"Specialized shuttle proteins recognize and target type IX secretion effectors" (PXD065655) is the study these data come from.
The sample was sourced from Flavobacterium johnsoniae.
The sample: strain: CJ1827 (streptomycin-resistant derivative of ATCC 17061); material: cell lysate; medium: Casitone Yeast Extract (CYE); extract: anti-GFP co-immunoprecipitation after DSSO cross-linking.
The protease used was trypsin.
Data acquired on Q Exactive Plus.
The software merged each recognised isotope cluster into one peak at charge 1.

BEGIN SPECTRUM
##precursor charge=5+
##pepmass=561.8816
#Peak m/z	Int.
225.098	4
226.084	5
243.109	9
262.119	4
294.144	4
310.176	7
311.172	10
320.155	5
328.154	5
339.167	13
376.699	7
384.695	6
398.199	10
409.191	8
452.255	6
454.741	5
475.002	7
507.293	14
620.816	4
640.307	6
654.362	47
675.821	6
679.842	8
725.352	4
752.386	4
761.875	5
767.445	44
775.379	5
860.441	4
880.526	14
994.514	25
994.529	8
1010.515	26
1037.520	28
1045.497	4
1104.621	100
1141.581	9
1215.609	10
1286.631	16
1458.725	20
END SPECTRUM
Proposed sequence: unidentified